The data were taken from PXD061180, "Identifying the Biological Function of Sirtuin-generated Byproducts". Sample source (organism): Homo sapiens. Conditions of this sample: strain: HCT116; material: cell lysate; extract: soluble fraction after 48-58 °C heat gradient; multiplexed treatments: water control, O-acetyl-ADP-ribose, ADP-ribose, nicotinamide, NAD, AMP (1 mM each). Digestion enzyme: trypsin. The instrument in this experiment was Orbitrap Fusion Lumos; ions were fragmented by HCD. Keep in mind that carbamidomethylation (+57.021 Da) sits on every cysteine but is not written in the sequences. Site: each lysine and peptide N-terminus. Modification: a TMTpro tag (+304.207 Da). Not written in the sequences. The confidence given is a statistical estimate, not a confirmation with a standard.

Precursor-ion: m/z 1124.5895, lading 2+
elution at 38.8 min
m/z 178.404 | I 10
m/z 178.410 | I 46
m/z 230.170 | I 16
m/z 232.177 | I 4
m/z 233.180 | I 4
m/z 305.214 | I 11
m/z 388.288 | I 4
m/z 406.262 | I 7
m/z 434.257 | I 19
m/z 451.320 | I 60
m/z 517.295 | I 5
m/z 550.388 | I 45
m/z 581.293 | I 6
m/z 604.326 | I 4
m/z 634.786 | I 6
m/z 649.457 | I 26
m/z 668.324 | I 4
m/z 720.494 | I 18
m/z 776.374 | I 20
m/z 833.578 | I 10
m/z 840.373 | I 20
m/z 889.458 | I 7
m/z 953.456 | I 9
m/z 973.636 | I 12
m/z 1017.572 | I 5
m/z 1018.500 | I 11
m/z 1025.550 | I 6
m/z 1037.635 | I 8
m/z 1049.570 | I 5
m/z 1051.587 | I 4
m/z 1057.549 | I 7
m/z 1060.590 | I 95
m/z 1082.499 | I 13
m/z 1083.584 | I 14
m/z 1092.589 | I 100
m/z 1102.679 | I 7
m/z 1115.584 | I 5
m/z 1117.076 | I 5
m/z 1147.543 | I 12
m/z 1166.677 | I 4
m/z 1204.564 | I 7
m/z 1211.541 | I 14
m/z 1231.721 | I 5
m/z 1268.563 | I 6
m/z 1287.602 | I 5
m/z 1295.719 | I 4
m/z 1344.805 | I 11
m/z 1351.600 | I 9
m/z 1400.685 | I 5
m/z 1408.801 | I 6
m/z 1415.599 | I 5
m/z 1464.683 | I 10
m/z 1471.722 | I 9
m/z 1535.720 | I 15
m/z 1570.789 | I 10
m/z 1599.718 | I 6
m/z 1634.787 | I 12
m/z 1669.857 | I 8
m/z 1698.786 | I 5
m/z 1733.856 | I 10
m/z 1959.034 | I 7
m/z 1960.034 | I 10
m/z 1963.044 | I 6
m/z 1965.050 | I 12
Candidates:
#1 EM(ox)SGDLEEGM(ox)LAVVK (confidence 0.99)
PTMs: oxidation on M2 and oxidation on M10; Calculated monoisotopic mass: 2247.1624 Da; Error: +0.9 ppm; Explained intensity: 65%; Bond coverage: 13 of 14; Organism: Homo sapiens
Labelled peaks:
m/z 178.404 | I 10 | id ?
m/z 178.410 | I 46 | id ?
m/z 230.170 | I 16 | id ?
m/z 232.177 | I 4 | id ?
m/z 233.180 | I 4 | id ?
m/z 305.214 | I 11 | id whole tag
m/z 388.288 | I 4 | id ?
m/z 406.262 | I 7 | id a(1)
m/z 434.257 | I 19 | id b(1)
m/z 451.320 | I 60 | id y(1)
m/z 517.295 | I 5 | id b(2)-CH4SO
m/z 550.388 | I 45 | id y(2)
m/z 581.293 | I 6 | id b(2)
m/z 604.326 | I 4 | id b(3)-CH4SO
m/z 634.786 | I 6 | id ?
m/z 649.457 | I 26 | id y(3)
m/z 668.324 | I 4 | id b(3)
m/z 720.494 | I 18 | id y(4)
m/z 776.374 | I 20 | id b(5)-CH4SO
m/z 833.578 | I 10 | id y(5)
m/z 840.373 | I 20 | id b(5)
m/z 889.458 | I 7 | id b(6)-CH4SO
m/z 953.456 | I 9 | id b(6)
m/z 973.636 | I 12 | id y(7)-CH4SO
m/z 1017.572 | I 5 | id ?
m/z 1018.500 | I 11 | id b(7)-CH4SO
m/z 1025.550 | I 6 | id ?
m/z 1037.635 | I 8 | id y(7)
m/z 1049.570 | I 5 | id ?
m/z 1051.587 | I 4 | id ?
m/z 1057.549 | I 7 | id ?
m/z 1060.590 | I 95 | id ?
m/z 1082.499 | I 13 | id b(7)
m/z 1083.584 | I 14 | id ?
m/z 1092.589 | I 100 | id parent-CH4SO²⁺
m/z 1102.679 | I 7 | id y(8)-CH4SO
m/z 1115.584 | I 5 | id parent-H2O²⁺
m/z 1117.076 | I 5 | id ?
m/z 1147.543 | I 12 | id b(8)-CH4SO
m/z 1166.677 | I 4 | id y(8)
m/z 1204.564 | I 7 | id b(9)-CH4SO
m/z 1211.541 | I 14 | id b(8)
m/z 1231.721 | I 5 | id y(9)-CH4SO
m/z 1268.563 | I 6 | id b(9)
m/z 1287.602 | I 5 | id ?
m/z 1295.719 | I 4 | id y(9)
m/z 1344.805 | I 11 | id y(10)-CH4SO
m/z 1351.600 | I 9 | id b(10)-CH4SO
m/z 1400.685 | I 5 | id ?
m/z 1408.801 | I 6 | id y(10)
m/z 1415.599 | I 5 | id b(10)
m/z 1464.683 | I 10 | id b(11)-CH4SO
m/z 1471.722 | I 9 | id ?
m/z 1535.720 | I 15 | id b(12)-CH4SO
m/z 1570.789 | I 10 | id ?
m/z 1599.718 | I 6 | id b(12)
m/z 1634.787 | I 12 | id b(13)-CH4SO
m/z 1669.857 | I 8 | id ?
m/z 1698.786 | I 5 | id b(13)
m/z 1733.856 | I 10 | id b(14)-CH4SO
m/z 1959.034 | I 7 | id ?
m/z 1960.034 | I 10 | id ?
m/z 1963.044 | I 6 | id ?
m/z 1965.050 | I 12 | id ?